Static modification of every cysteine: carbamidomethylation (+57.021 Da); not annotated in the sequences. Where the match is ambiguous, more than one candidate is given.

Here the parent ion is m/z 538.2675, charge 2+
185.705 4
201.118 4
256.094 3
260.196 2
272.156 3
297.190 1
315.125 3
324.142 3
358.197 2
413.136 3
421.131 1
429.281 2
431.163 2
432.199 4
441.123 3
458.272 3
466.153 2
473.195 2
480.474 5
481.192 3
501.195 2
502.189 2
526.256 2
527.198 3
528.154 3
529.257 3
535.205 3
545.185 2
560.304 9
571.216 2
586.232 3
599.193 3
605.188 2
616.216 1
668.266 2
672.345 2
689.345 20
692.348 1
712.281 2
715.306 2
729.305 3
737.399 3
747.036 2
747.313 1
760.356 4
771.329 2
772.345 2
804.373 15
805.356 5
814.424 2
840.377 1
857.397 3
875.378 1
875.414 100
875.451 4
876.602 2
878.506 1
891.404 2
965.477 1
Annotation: 260.196: y2+ +LK | 560.304: y5+ +NAD | 689.345: y6+ +E | 804.373: y7+ +D | 875.414: y8+ +A | 272.156: b3+ +SIA | 358.197: y3-NH3+ | 857.397: y8-H2O+ | 529.257: parent-H2O++
Interpretation: SIADENADLK
Certainty: near certain, 99%
Elemental formula: C44H74N12O19; Calculated monoisotopic mass: 1074.5193 Da; Error: +1.0 ppm

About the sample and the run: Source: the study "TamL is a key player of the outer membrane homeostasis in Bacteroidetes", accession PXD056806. Biological source: Flavobacterium johnsoniae. Experimental condition: medium: CYE medium. Protease for the digest: trypsin. Data were collected on timsTOF Pro.